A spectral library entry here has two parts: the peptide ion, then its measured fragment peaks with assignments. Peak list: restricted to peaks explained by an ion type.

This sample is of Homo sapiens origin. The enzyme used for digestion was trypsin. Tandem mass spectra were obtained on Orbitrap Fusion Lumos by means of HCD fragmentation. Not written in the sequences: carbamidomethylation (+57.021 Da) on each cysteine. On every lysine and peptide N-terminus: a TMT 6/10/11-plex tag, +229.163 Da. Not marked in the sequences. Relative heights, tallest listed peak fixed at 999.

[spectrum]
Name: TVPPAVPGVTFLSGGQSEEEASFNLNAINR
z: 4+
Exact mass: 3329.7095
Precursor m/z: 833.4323
Peak m/z	rel. int.	Annotation
120.080	184	imm F
155.081	124	int PG
169.097	30	int PA
175.118	65	y1
201.123	34	int VT
221.129	39	int TF-CO
230.169	113	whole tag
241.081	41	int EE-H2O
249.123	36	int TF
254.150	139	int VPG
259.091	30	int EE
289.161	90	y2
330.138	34	int SGGQ
331.218	55	b1
355.197	91	int PGVT
365.218	79	int VPPA
402.246	66	y3
430.286	540	b2
456.262	42	y4-NH3
473.283	96	y4
502.269	68	int PGVTF
516.275	30	y9-NH3++
587.329	187	y5
615.352	46	int PGVTFL
667.433	55	a5
695.430	538	b5
700.408	147	y6
766.501	122	a6
794.497	999	b6
797.412	40	y7-NH3
814.455	219	y7
944.496	52	y8-NH3
948.560	45	b8
961.517	198	y8
1031.525	54	y9-NH3
1047.632	53	b9
1048.556	309	y9
1119.590	218	y10
1248.638	73	y11
1377.666	53	y12
1506.709	41	y13
Chance of being right: 99%

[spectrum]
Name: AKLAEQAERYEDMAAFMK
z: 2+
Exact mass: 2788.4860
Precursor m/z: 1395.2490
Peak m/z	rel. int.	Annotation
230.170	961	whole tag
376.276	465	y1
507.316	448	y2
654.386	323	y3
658.470	335	b2
725.420	252	y4
771.557	146	b3
796.458	255	y5
927.498	999	y6
932.004	422	b12++
932.501	719	b12++ isotope
971.632	138	b5
1042.523	210	y7
1299.755	149	b8
1386.748	457	precursor-NH3++
Chance of being right: 99%

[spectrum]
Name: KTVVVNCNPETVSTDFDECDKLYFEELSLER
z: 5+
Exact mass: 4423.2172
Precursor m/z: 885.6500
Peak m/z	rel. int.	Annotation
120.080	51	imm F
175.118	114	y1
199.107	85	int PE-CO
227.102	168	int PE
230.170	139	whole tag
275.080	86	int NC
310.139	326	int PET-H2O
328.150	115	int PET
344.742	47	b2++
394.276	197	b3++
443.809	375	b4++
493.344	374	b5++
504.277	101	y4
550.366	405	b6++
630.381	369	b7++
678.887	53	b8-NH3++
679.386	75	b8-NH3++ isotope
687.402	999	b8++
746.409	98	y6
800.450	139	b10++
828.464	220	y11++
828.966	313	y11++ isotope
841.967	207	b11-H2O++
850.976	62	b11++
875.445	119	y7
965.992	49	y13++
966.490	95	y13++ isotope
985.683	67	b5
1022.515	161	y8
1030.512	118	y14++
1031.016	220	y14++ isotope
1088.026	71	y15++
1088.524	132	y15++ isotope
1161.562	116	y16++
1162.060	264	y16++ isotope
1185.581	97	y9
1219.075	71	y17++
1219.579	185	y17++ isotope
1269.590	89	y18++
1313.110	121	y19++
1313.614	336	y19++ isotope
Chance of being right: 99%

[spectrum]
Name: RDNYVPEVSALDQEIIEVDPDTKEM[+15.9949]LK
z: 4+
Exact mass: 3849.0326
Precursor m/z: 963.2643
Peak m/z	rel. int.	Annotation
230.170	390	whole tag
373.136	94	int DQE
376.275	134	y1
439.241	164	b5++
552.291	209	b7++
572.393	98	y3-CH4SO
580.377	261	y6-CH4SO++
601.819	139	b8++
612.377	157	y6++
636.332	204	b9-H2O++
645.340	233	b9++
645.837	256	b9++ isotope
671.850	147	b10-H2O++
680.855	157	b10++
686.417	999	y8-CH4SO++
718.416	511	y8++
775.927	118	y9++
776.427	131	y9++ isotope
778.391	91	b4
794.914	400	b12++
825.459	116	y10++
849.479	373	a5
877.472	414	b5
889.976	101	y11++
914.526	137	y12-CH4SO++
915.020	235	y12-CH4SO++ isotope
923.468	326	b14++
923.963	574	b14++ isotope
946.522	116	y12++
947.022	188	y12++ isotope
980.007	143	b15++
1103.559	187	b7
1360.700	139	b10
1371.818	128	y8-CH4SO
Chance of being right: 99%